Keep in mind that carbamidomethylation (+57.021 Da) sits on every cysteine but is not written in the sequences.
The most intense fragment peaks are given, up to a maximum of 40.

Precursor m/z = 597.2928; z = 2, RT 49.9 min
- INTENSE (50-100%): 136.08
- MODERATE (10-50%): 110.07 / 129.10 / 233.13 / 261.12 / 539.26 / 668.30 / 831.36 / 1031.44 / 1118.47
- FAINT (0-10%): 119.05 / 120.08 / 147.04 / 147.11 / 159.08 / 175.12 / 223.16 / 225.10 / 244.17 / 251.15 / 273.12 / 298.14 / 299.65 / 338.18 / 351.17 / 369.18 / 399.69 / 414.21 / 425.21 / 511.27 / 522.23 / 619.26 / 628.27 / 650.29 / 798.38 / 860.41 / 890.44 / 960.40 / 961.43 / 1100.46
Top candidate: YGIGHSGMFPK (high, 90%)
Calculated mass: 1192.5699 Da
Precursor error: +0.9 ppm
Matched intensity: 40%
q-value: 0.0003
Precursor neutral mass: 1192.571 Da
Stretches of unproven order: Y1-I3, G4-F9
What each peak is: y1 (147.11), y2 (244.17), y8 (860.41), y1-H2O (129.10), H immonium (110.07), F immonium (120.08), Y immonium (136.08)
Probable second peptide in the scan: YPYLHSAEYENSYR, charge 3, m/z 597.94; its peaks: y1 (175.12), b2 (261.12), y2 (338.18), y3 (425.21), y4 (539.26), y5 (668.30), y6 (831.36), y7 (960.40), y8 (1031.44), y9 (1118.47)

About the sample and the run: Proteolysis: trypsin. Spectra from Orbitrap Exploris 480, fragmentation method HCD.